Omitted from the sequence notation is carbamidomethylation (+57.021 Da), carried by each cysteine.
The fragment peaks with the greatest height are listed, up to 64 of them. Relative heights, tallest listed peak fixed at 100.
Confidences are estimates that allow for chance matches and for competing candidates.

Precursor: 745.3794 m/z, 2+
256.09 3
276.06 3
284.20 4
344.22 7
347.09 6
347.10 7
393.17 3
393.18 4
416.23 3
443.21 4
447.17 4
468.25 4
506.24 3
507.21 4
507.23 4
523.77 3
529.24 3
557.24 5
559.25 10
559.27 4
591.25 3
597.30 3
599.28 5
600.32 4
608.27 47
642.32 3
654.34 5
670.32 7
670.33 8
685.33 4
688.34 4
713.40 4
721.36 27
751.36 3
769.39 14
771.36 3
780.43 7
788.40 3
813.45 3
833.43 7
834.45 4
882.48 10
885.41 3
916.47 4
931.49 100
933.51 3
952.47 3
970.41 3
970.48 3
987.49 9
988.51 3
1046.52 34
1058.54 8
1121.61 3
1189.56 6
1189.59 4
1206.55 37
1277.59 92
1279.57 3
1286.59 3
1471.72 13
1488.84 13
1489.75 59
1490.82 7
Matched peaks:
mz,ion
276.06,CD internal
284.20,b3
347.10,ACD internal
393.18,y3
507.23,y4
523.77,y9²⁺
559.25,b5
591.25,y5-NH3
608.27,y5
654.34,PLITND internal
721.36,y6
769.39,b7
882.48,b8
931.49,y8
1046.52,y9
1206.55,y10
1277.59,y11
1489.75,precursor
Sequences that fit:
1. LVACDPLITNDMK, probability 0.99
Theoretical neutral mass: 1488.7316 Da | Intensity explained: 68% | Bonds covered: 8 of 12 | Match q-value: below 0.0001 | From protein: DUF4241 domain-containing protein (D1632_06435, A0A3M7LF74) | Organism: Chryseobacterium nematophagum | Neutral mass: 1488.744 Da

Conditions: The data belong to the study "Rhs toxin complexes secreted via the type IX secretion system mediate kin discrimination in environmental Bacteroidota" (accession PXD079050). Material from Chryseobacterium nematophagum was analysed. Sample conditions: material: culture supernatant (secreted proteins); time: overnight culture; extract: TCA precipitation. Proteolytic enzyme: trypsin. The experiment used timsTOF HT as its mass spectrometer.